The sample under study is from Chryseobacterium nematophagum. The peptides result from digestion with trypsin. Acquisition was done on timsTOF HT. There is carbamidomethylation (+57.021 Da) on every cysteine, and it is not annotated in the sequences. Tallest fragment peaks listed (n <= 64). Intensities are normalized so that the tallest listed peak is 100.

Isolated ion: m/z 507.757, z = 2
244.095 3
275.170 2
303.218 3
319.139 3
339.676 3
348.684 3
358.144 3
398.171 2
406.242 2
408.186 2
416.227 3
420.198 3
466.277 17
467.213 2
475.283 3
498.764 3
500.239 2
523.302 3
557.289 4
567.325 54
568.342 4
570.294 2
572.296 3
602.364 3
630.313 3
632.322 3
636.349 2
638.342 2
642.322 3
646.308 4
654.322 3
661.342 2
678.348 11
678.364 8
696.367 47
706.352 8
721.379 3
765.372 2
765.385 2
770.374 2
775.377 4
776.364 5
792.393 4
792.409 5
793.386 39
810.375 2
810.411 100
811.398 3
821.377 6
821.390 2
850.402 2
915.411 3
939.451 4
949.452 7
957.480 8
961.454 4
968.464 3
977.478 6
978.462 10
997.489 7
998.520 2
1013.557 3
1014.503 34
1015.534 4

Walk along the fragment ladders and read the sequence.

The 2+ precursor at m/z 507.757 corresponds to a neutral mass of 1013.499 Da.

y ladder, starting at 19.018 for water plus a proton, read from the C-terminus:
y2 303.218: +284.200 = a gap (could be K + R, in either order)
y3 466.277: +163.059 = Y
y4 567.325: +101.048 = T
y5 696.367: +129.042 = E
y6 810.411: +114.044 = N
y7 957.480: +147.069 = F
What remains between the final y ion and the whole peptide (MH+)? 57.03 = G

Partial sequence: GFNETY[gap 284.200].

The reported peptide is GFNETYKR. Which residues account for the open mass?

284.200 Da is KR, whose residues add up to 284.196.
Peptide mass: 1013.493 Da (calculated).

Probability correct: 0.99
Identified fragments:
810.411 → y6
567.325 → y4
696.367 → y5
793.386 → y6-NH3
1014.503 → precursor
466.277 → y3
957.480 → y7
678.364 → y5-H2O
792.393 → y6-H2O
319.139 → b3
244.095 → int NE
348.684 → y5 2+
303.218 → y2